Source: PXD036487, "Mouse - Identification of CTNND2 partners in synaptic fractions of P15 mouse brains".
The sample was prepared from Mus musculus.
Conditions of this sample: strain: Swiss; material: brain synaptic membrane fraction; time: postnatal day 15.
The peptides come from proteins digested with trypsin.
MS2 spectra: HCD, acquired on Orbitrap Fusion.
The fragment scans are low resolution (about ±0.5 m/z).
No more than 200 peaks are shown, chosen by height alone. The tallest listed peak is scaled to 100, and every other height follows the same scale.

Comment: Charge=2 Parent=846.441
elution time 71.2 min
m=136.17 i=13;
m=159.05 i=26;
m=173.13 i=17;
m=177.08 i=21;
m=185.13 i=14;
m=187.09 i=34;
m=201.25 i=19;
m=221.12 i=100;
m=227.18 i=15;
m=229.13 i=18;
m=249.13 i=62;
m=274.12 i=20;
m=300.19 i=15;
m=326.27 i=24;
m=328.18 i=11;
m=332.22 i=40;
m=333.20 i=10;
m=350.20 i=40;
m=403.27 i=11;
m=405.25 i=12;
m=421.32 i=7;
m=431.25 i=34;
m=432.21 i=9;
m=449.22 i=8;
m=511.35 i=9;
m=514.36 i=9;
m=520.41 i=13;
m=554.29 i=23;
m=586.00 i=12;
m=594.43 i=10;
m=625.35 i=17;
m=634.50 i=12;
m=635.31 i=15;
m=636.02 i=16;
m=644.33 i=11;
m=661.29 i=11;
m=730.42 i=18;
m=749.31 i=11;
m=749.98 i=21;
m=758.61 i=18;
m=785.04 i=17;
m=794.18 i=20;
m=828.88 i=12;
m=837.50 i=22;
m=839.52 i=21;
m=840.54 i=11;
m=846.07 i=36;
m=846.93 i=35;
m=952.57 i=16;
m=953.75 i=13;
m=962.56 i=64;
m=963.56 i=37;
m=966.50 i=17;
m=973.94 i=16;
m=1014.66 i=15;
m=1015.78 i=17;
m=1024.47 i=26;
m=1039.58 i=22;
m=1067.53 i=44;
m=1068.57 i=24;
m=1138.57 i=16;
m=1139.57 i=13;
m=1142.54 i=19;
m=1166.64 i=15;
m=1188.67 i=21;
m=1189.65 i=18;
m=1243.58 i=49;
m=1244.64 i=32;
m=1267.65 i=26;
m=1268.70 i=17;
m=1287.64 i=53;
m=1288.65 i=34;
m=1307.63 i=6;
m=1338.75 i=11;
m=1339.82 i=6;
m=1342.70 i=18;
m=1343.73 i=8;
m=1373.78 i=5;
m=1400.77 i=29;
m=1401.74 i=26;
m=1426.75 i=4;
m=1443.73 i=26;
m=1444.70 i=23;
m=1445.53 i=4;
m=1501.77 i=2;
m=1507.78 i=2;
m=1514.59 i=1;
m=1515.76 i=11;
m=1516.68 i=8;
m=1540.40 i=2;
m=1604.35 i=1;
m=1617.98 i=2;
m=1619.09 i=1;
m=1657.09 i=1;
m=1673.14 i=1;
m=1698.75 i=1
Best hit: M(ox)VTGDNINTARAIATK [95%]
Modifications: oxidation on M1
Chemical formula: C69H122N22O25S
Theoretical neutral mass: 1690.8672 Da
Explained intensity: 21%
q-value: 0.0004
Fragment matches: 730.42 [y7], 1287.64 [y12], 644.33 [y12^2], 405.25 [b4], 520.41 [b5 +D], 962.56 [b9], 1373.78 [b13], 229.13 [b2-18], 1243.58 [b12-17], 1426.75 [b14-18], 837.50 [p-18^2], 963.56 [b9 iso1], 1244.64 [b12-17 iso1], 1288.65 [y12 iso1]